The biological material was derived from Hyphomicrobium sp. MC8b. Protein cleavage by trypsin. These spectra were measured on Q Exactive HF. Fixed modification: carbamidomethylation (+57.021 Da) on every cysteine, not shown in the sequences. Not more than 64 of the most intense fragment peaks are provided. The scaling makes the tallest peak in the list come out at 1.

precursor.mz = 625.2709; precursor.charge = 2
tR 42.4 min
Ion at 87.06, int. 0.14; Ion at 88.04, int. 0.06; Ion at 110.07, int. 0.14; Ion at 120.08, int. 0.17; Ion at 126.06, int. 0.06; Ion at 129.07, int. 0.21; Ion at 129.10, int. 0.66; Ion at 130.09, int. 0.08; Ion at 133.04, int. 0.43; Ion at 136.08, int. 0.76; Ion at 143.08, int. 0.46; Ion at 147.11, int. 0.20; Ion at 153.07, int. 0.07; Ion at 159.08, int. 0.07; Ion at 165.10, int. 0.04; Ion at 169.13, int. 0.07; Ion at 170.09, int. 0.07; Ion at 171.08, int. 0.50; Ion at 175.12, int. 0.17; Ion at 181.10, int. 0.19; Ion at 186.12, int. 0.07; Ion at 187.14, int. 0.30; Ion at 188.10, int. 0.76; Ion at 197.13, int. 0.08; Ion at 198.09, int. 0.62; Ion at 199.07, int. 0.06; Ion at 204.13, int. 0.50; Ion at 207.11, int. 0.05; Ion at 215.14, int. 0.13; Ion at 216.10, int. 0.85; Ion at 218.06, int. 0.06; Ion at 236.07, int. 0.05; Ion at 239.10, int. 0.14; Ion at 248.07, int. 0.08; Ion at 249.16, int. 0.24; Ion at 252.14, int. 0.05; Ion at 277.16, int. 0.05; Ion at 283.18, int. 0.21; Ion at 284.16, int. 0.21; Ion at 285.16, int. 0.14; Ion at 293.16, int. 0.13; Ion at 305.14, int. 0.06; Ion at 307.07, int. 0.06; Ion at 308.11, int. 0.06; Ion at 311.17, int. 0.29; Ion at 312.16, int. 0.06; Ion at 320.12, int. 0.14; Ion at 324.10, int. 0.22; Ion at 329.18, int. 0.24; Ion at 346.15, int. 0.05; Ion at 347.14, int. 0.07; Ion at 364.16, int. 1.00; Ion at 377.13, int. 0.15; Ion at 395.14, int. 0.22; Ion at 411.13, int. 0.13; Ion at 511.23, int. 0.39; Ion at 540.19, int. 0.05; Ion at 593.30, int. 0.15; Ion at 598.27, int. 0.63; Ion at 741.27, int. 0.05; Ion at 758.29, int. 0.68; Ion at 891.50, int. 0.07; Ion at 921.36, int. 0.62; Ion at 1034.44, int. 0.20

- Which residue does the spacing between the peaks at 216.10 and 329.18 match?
  A residue mass of 113.08, that of leucine or isoleucine (L/I), matches the observed gap of 113.08.

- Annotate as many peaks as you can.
  y1 +K = 147.11 | y2 +G = 204.13 | y3 +C = 364.16 | y4 +F = 511.23 | y5 +S = 598.27 | y6 +C = 758.29 | y7 +Y = 921.36 | y8 +L = 1034.44 | b2 +NT = 216.10 | b3 +L = 329.18 | y1-H2O = 129.10 | y1-NH3 = 130.09 | y2-H2O = 186.12 | y3-H2O = 346.15 | y3-NH3 = 347.14 | y6-NH3 = 741.27 | b2-H2O = 198.09 | b2-NH3 = 199.07 | b3-H2O = 311.17 | b3-NH3 = 312.16 | a1 = 87.06 | a2 = 188.10 | int(TL-CO) = 187.14 | int(TL-H2O) = 197.13 | int(TL) = 215.14 | int(CG) = 218.06 | int(CS) = 248.07 | int(LY-CO) = 249.16 | int(LY) = 277.16 | int(FC) = 308.11 | int(YC) = 324.10 | int(CSF-H2O) = 377.13 | int(CSF) = 395.14 | int(YCS) = 411.13 | immonium F = 120.08 | immonium C(cam) = 133.04 | immonium Y = 136.08

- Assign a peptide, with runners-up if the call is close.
  NTLYCSFCGK
Conf.: secure